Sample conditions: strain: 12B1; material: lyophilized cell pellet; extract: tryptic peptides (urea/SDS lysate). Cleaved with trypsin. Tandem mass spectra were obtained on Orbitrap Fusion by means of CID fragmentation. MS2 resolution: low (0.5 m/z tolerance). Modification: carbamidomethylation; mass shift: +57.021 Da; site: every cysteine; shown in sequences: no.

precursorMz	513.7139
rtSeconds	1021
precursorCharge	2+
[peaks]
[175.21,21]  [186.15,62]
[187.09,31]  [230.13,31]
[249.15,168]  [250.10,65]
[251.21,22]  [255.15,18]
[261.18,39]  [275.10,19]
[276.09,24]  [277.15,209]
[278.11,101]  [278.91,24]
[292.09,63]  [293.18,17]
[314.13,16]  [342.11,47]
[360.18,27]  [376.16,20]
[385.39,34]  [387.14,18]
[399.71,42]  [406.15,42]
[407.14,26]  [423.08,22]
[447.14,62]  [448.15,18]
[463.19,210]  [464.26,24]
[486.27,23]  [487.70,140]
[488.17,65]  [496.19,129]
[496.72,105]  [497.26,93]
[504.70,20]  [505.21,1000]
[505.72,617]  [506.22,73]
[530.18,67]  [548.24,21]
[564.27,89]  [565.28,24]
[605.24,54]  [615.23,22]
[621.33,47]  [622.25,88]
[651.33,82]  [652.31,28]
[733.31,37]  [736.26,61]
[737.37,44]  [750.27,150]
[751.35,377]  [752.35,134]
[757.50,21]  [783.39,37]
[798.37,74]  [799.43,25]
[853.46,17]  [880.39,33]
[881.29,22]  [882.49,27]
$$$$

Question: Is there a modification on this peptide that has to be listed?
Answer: No, none.

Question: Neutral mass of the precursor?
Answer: Mass (neutral) 1025.413 Da, computed as (m/z − 1.00728) × 2.

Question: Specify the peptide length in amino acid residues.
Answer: A total of 8 residues.

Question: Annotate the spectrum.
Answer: p-H2O 2+ (505.21), b6 (751.35), b2 (277.15), a2 (249.15), y6 (750.27), b6 isotope (752.35), b5 (622.25), y5 (621.33), b3 (406.15), b7 (880.39), y2 (276.09), b7 isotope (881.29)

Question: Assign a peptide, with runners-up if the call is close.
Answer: FEESEEEK
Match confidence: fairly confident

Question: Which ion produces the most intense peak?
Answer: The ion at m/z 505.21 is p-H2O 2+, corresponding to the whole peptide after loss of water.

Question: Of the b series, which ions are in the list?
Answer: b2, b3, b5, b6 and b7.

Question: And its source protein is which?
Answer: Histidine kinase/HSP90-like ATPase domain-containing protein (AB1Y20_015414, A0AB34JXP1), residues 659 to 666; it is shared, with other genes numbering 5.

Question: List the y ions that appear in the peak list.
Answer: y2, y5 and y6.